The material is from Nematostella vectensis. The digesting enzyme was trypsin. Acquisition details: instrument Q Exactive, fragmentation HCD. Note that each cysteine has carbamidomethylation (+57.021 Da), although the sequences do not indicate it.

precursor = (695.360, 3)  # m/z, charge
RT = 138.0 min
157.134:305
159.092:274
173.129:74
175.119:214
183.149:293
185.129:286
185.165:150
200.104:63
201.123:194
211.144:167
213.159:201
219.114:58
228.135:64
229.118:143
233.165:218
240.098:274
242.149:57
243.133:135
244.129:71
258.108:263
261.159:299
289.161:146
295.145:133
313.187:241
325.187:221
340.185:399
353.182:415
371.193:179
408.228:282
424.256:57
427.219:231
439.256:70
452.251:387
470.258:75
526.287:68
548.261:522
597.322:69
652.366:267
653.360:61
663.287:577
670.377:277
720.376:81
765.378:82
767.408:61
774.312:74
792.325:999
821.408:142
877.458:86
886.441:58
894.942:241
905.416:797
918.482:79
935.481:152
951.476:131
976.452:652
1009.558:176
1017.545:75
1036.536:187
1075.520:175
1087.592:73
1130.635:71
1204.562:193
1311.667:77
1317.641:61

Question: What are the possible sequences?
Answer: EQIVLSPIEVAIEDMQNR
Estimated confidence: firm

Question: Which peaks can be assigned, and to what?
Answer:
m/z 157.134: AI-CO internal
m/z 173.129: LS-CO internal
m/z 175.119: y1+
m/z 183.149: PI-CO internal
m/z 185.129: AI internal
m/z 185.165: IV-CO internal
m/z 201.123: LS internal
m/z 211.144: PI internal
m/z 213.159: IV internal
m/z 229.118: EV internal
m/z 240.098: b2-H2O+
m/z 242.149: QI internal
m/z 243.133: IE internal
m/z 258.108: b2+
m/z 289.161: y2+
m/z 340.185: PIE internal
m/z 353.182: b3-H2O+
m/z 371.193: b3+
m/z 427.219: SPIE internal
m/z 439.256: PIEV internal
m/z 452.251: b4-H2O+
m/z 470.258: b4+
m/z 548.261: y4+
m/z 652.366: b6-H2O+
m/z 663.287: y5+
m/z 670.377: b6+
m/z 792.325: y6+
m/z 905.416: y7+
m/z 976.452: y8+
m/z 1009.558: b9+
m/z 1075.520: y9+
m/z 1204.562: y10+
m/z 1317.641: y11+

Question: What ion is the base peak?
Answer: m/z 792.325 corresponds to y6+, i.e. the last 6 residues (EDMQNR), charge 1+.

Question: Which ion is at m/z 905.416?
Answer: The ion at m/z 905.416 is y7+, corresponding to the last 7 residues (IEDMQNR), charge 1+.

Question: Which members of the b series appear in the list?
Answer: b2, b3, b4, b6 and b9.

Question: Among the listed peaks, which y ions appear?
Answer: y1, y2, y4, y5, y6, y7, y8, y9, y10 and y11.